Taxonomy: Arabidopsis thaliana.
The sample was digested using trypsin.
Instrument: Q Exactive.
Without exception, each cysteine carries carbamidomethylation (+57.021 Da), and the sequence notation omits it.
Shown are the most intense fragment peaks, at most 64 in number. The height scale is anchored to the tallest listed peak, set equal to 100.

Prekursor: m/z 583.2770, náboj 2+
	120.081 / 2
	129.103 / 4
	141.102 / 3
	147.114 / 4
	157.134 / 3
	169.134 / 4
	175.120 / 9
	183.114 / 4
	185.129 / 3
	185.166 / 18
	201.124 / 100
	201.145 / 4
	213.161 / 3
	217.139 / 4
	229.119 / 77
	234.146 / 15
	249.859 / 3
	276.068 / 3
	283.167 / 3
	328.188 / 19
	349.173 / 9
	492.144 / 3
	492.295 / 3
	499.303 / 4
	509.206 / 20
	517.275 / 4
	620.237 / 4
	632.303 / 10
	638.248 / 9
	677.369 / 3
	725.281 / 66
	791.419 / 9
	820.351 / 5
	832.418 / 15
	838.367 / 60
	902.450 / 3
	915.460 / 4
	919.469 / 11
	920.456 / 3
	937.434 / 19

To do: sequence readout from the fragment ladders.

Precursor m/z = 583.2770, charge = 2+, neutral mass = 1164.539 Da.

The y series is read from the C-terminus and starts from water plus a proton (19.018):
y1 147.114: +128.096 = K
y2 234.146: +87.032 = S
y3 349.173: +115.027 = D
y4 509.206: +160.033 = C(+57.02)
y5 638.248: +129.042 = E
y6 725.281: +87.033 = S
y7 838.367: +113.086 = L/I
y8 937.434: +99.067 = V
From the end of the y ladder to the whole peptide (MH+): 228.11 = a mass that would fit D + L/I, or E + V, or M + P

Here is the b series, read from the N-terminus and starting from a proton (1.007):
b2 229.119: +228.112 = a mass that would fit D + L/I, or E + V, or M + P
b3 328.188: +99.069 = V

From these steps alone: [228.112]VLSECDSK. Read L as L or I.

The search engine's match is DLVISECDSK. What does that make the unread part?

DL weighs 228.111, for the gap of 228.112.
Whole peptide: calculated 1164.533 Da, measured 1164.539.

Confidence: 0.99
What each peak is: a2 (201.124), b2 (229.119), y6 (725.281), y7 (838.367), y4 (509.206), y8 (937.434), b3 (328.188), int. LV-CO (185.166), y2 (234.146), y3 (349.173), y5 (638.248), y7-H2O (820.351), y5-H2O (620.237), y1 (147.114), y1-H2O (129.103), int. SECD (492.144), int. CD (276.068), int. LV (213.161)